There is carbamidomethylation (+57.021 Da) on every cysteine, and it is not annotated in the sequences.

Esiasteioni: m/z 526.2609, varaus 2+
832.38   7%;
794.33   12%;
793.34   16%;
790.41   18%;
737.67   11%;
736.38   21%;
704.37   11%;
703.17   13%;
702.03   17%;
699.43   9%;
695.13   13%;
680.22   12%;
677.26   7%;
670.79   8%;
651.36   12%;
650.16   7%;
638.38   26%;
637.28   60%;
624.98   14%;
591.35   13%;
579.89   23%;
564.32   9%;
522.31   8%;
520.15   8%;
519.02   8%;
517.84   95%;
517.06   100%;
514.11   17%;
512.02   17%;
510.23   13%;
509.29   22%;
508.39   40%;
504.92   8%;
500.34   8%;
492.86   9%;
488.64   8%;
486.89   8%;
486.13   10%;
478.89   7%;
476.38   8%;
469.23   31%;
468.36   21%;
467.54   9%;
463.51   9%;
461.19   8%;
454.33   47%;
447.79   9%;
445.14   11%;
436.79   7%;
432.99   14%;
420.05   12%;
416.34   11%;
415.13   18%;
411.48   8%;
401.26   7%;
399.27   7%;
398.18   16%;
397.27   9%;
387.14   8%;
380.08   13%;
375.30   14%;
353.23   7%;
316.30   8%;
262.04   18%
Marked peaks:
y2	262.04
y3	375.30
b5	415.13
y8++	454.33
parent-H2O++	517.06
y4	522.31
y5	637.28
y5 isotope	638.38
b7	677.26
y6	736.38
b8	790.41
y7	793.34
Peptide call: GSNGVDFISR (0.99)
Molecular formula: C44H70N14O16 | Bond coverage: 7 of 9 | Source protein: Uncharacterized protein (KP509_28G017300, A0A8T2RB87) | Organism: Ceratopteris richardii | Precursor neutral mass: 1050.507 Da | Residues whose order the peaks leave open: G1-S2, S9-R10

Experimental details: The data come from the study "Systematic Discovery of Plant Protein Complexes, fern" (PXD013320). The specimen is from Ceratopteris richardii. The peptides come from proteins digested with trypsin. MS/MS acquired on Orbitrap Fusion. Low-resolution MS/MS; allow 0.5 m/z on fragment masses.